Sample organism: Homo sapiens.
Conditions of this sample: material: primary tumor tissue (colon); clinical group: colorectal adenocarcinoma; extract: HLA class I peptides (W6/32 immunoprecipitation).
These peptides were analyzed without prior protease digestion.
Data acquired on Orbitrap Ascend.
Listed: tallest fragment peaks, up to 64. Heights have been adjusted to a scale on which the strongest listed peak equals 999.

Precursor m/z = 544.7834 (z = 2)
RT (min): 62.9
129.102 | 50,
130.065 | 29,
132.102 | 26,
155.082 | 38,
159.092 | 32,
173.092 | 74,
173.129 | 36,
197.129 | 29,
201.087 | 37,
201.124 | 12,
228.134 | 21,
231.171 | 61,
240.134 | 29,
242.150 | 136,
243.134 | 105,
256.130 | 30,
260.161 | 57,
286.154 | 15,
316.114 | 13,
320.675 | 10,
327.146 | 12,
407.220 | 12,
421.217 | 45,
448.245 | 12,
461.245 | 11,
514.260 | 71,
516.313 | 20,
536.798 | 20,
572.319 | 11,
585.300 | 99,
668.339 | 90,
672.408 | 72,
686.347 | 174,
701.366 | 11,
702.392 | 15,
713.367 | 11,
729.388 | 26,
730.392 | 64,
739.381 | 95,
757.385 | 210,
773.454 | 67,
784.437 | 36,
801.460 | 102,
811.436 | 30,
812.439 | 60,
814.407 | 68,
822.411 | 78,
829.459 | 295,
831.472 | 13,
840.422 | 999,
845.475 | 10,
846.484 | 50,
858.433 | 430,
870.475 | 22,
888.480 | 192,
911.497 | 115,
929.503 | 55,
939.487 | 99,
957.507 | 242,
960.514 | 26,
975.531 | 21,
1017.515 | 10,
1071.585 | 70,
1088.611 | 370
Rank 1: AEDTGVRVEL
Est. probability: 0.90
Molecular formula: C45H77N13O18
Calculated monoisotopic mass: 1087.5510 Da
Bonds covered: 6 of 9
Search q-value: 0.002
Organism: Homo sapiens
Identified fragments: y1 = 132.102, y4 = 516.313, y6 = 672.408, y7 = 773.454, y8 = 888.480, y9 = 1017.515, b2 = 201.087, b3 = 316.114, y2-18 = 243.134, y8-18 = 870.475, a2 = 173.092